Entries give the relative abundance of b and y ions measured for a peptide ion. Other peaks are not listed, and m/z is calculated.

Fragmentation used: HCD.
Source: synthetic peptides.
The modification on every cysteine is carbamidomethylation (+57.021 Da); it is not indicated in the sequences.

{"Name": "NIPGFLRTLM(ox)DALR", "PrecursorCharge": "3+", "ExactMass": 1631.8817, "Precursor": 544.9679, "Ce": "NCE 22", "moz": [175.119, 228.134, 325.187, 359.240, 474.267, 496.271, 552.813, 621.302, 626.348, 654.858, 703.385, 759.927], "intensity": [1, 131, 1, 4, 2, 2, 6, 1, 5, 19, 999, 2], "annotation": ["y1", "b2", "b3", "y3", "y4", "y8^2+", "y9^2+", "y5", "y10^2+", "y11^2+", "y12^2+", "y13^2+"]}

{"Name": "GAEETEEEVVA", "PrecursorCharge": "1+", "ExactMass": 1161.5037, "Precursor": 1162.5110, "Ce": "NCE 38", "moz": [129.066, 258.108, 387.151, 488.199, 617.241, 746.284, 875.326], "intensity": [353, 999, 634, 342, 210, 209, 106], "annotation": ["b2", "b3", "b4", "b5", "b6", "b7", "b8"]}

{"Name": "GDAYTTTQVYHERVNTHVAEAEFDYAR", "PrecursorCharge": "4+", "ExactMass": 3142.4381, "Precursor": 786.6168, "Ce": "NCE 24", "moz": [173.056, 175.119, 244.093, 246.156, 336.161, 407.156, 409.219, 436.201, 508.204, 524.246, 609.251, 636.306, 658.642, 671.315, 681.993, 691.664, 715.343, 736.347, 758.358, 769.370, 800.357, 812.056, 825.051, 845.739, 871.394, 874.074, 879.421, 912.416, 913.104, 967.458, 987.459, 991.137, 1000.437, 1071.474], "intensity": [86, 28, 304, 15, 18, 96, 84, 12, 71, 53, 24, 15, 51, 102, 38, 58, 60, 78, 123, 108, 81, 117, 86, 253, 90, 29, 444, 27, 999, 281, 75, 91, 93, 136], "annotation": ["b2", "y1", "b3", "y2", "y5^2+", "b4", "y3", "y7^2+", "b5", "y4", "b6", "y16^3+", "b17^3+", "y5", "y17^3+", "b18^3+", "b19^3+", "y18^3+", "b20^3+", "y19^3+", "y6", "y20^3+", "b22^3+", "y21^3+", "y7", "b23^3+", "y22^3+", "b24^3+", "y23^3+", "y24^3+", "b17^2+", "y25^3+", "y8", "y9"]}

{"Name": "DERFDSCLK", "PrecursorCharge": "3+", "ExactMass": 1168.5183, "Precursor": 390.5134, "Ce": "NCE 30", "moz": [147.113, 201.093, 245.077, 254.133, 260.197, 401.178, 420.228, 463.232, 507.260, 527.753, 548.246, 622.286, 663.273, 750.305, 769.355], "intensity": [917, 107, 80, 19, 705, 370, 529, 667, 999, 364, 217, 364, 162, 37, 91], "annotation": ["y1", "b3^2+", "b2", "y4^2+", "y2", "b3", "y3", "y7^2+", "y4", "y8^2+", "b4", "y5", "b5", "b6", "y6"]}

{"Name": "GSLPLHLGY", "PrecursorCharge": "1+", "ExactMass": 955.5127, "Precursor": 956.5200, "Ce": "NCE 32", "moz": [182.081, 258.145, 352.187, 355.198, 468.282, 489.246, 602.330, 605.341, 699.382, 718.425, 775.446, 812.466], "intensity": [31, 63, 42, 224, 122, 999, 61, 953, 769, 772, 135, 81], "annotation": ["y1", "b3", "y3", "b4", "b5", "y4", "y5", "b6", "y6", "b7", "b8", "y7"]}

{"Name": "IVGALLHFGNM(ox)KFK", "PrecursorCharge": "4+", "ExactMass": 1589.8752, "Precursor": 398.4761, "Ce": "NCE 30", "moz": [147.113, 213.160, 270.181, 294.181, 341.218, 342.173, 342.181, 370.692, 379.867, 417.562, 422.276, 441.241, 444.226, 460.248, 482.264, 512.755, 569.297, 625.839, 649.358, 661.358, 683.354, 689.869, 740.376, 887.444, 1022.578, 1024.503, 1137.587], "intensity": [255, 202, 17, 329, 40, 67, 67, 42, 37, 74, 87, 56, 119, 15, 36, 999, 563, 358, 40, 111, 50, 465, 358, 567, 17, 228, 18], "annotation": ["y1", "b2", "b3", "y2", "b4", "y8^3+", "y5^2+", "y6^2+", "y9^3+", "y10^3+", "y3", "y11^3+", "y7^2+", "y12^3+", "b13^3+", "y8^2+", "y9^2+", "y10^2+", "b12^2+", "y11^2+", "y5", "y12^2+", "y6", "y7", "b10", "y8", "y9"]}

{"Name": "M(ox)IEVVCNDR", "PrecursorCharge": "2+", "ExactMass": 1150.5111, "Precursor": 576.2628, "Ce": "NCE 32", "moz": [175.119, 261.127, 282.613, 290.146, 332.148, 390.169, 404.189, 489.238, 564.219, 663.288, 762.356, 891.399, 1004.483], "intensity": [186, 316, 5, 40, 20, 309, 56, 59, 346, 506, 526, 999, 104], "annotation": ["y1", "b2", "y4^2+", "y2", "y5^2+", "b3", "y3", "b4", "y4", "y5", "y6", "y7", "y8"]}

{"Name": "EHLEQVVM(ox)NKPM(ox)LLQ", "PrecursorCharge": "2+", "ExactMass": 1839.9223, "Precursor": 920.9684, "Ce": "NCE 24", "moz": [147.076, 260.160, 267.109, 380.193, 509.235, 617.333, 637.294, 734.850, 736.362, 745.428, 787.918, 791.392, 835.431, 847.934, 856.447, 859.471, 982.466, 1006.506, 1096.509, 1105.574, 1204.643, 1224.604, 1332.701, 1461.744, 1574.828], "intensity": [60, 21, 450, 375, 223, 319, 240, 89, 520, 109, 33, 265, 417, 999, 99, 140, 146, 270, 87, 377, 179, 212, 170, 204, 186], "annotation": ["y1", "y2", "b2", "b3", "b4", "y5", "b5", "b12^2+", "b6", "y6", "y13^2+", "b13^2+", "b7", "b14^2+", "y14^2+", "y7", "b8", "y8", "b9", "y9", "y10", "b10", "y11", "y12", "y13"]}

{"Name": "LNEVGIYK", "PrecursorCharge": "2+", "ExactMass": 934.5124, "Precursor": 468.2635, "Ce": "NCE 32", "moz": [147.113, 228.134, 310.176, 357.177, 480.282, 513.267, 579.350, 708.393, 822.436], "intensity": [707, 515, 906, 148, 939, 108, 510, 819, 999], "annotation": ["y1", "b2", "y2", "b3", "y4", "b5", "y5", "y6", "y7"]}